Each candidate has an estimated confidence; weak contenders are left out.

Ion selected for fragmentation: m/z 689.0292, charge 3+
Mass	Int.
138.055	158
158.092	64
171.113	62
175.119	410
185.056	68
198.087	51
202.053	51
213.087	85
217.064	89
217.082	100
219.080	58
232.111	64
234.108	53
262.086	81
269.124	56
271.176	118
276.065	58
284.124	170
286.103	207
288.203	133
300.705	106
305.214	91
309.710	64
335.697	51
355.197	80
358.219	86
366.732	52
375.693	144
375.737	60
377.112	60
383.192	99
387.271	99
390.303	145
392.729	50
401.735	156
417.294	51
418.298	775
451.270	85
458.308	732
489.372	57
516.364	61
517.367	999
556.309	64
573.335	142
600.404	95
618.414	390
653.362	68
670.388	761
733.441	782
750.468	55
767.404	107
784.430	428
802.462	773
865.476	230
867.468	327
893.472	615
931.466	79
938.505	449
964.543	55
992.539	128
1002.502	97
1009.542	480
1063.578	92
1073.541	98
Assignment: [TMTpro]-LVTDC[Carbamidomethyl]VAAM[Oxidation]NPDAVLR
Probability: 99%
Runners-up: n/a
Modifications: a TMTpro tag on the N-terminus, carbamidomethylation on C5 and oxidation on M9; Mass error: -0.5 ppm; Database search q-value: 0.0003; Taxon: Homo sapiens
Peak assignments: b2 at 517.367 | b4 at 733.441 | b1 at 418.298 | y6 at 670.388 | y4 at 458.308 | b5 at 893.472 | y10-64 at 1009.542 | y9-64 at 938.505 | y7 at 784.430 | y1 at 175.119 | b3 at 618.414 | y8-64 at 867.468 | a5 at 865.476 | PDA internal at 284.124 | a1 at 390.303 | y5 at 573.335 | y2 at 288.203 | b6 at 992.539 | y2-17 at 271.176 | y7-17 at 767.404 | TD internal at 217.082 | y3 at 387.271 | PDAV internal at 383.192 | y10 at 1073.541 | y9 at 1002.502 | b3-18 at 600.404 | b7 at 1063.578 | intact tag at 305.214 | PD internal at 213.087 | M[Oxidation]N internal at 262.086 | y8 at 931.466 | y6-17 at 653.362 | y5-17 at 556.309 | y1-17 at 158.092 | VA internal at 171.113 | TDC[Carbamidomethyl] internal at 377.112 | DC[Carbamidomethyl] internal at 276.065 | AM[Oxidation] internal at 219.080 | a2 at 489.372 | a6 at 964.543 | y6(2+) at 335.697

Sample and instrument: Derived from Homo sapiens. Time-resolved IMPRINTS-CETSA was used to profile changes in protein thermal stability and abundance in HEK293 cells treated with urolithin. Cells from three biological replicates treated with DMSO or urolithin for 30 min, 2 h, 6 h and 12 h were heated and multiplexed with TMT16 labels, and each multiplex was fractionated before LC-MS. Experimental condition: strain: HEK293; material: cells; fraction: 8. Protease for the digest: trypsin. MS2 spectra: HCD, acquired on Q Exactive.